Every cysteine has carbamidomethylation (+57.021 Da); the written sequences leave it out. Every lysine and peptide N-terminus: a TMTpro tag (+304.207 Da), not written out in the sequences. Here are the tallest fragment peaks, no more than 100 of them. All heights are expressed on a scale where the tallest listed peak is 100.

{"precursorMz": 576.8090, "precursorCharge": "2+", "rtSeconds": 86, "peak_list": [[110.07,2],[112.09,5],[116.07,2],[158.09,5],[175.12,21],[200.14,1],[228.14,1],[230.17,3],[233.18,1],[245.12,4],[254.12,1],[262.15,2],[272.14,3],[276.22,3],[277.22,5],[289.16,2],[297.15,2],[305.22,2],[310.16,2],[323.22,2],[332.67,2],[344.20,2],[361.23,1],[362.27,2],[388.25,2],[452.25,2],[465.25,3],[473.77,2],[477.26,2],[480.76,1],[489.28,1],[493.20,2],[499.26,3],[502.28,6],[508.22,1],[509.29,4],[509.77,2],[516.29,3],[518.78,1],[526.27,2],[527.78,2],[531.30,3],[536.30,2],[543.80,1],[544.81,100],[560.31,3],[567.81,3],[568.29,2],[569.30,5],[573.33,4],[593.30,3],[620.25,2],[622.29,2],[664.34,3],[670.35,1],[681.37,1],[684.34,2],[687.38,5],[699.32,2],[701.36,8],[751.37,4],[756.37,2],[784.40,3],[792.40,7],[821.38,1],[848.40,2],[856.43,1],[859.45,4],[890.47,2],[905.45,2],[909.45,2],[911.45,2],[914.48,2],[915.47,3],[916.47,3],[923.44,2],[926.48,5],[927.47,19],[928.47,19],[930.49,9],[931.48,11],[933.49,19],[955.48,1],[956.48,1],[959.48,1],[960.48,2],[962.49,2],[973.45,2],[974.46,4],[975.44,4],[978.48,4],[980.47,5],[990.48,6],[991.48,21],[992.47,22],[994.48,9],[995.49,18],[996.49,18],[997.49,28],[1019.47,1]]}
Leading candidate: CQAQVSR - highly likely, 90%
PTMs: only the fixed ones; Theoretical neutral mass: 1151.6042 Da; Error: -0.6 ppm; Intensity explained: 12%; Cleavages seen: 6 of 6; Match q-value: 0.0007; Protein match: 6-pyruvoyl tetrahydrobiopterin synthase (PTS, Q03393); Organism: Homo sapiens; Residues whose order the peaks leave open: none
Matched peaks:
  175.12 y1
  262.15 y2
  489.28 y4
  560.31 y5
  465.25 b1
  593.30 b2
  664.34 b3
  792.40 b4
  158.09 y1-NH3
  245.12 y2-NH3
  344.20 y3-NH3
  960.48 b6-H2O
  567.81 parent-H2O++
  568.29 parent-NH3++
  112.09 immonium R-NH3
  305.22 whole tag

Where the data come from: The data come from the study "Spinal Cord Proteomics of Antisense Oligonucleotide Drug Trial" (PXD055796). Taxon: Homo sapiens. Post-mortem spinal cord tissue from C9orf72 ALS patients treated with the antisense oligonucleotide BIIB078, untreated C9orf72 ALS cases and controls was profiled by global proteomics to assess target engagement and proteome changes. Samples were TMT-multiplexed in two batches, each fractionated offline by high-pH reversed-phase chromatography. Sample details: run type: fraction series; material: spinal cord tissue; extract: high-pH reversed-phase peptide fraction; fraction: 54. Cleavage enzyme: trypsin. Instrument = Orbitrap Astral; fragmentation = HCD.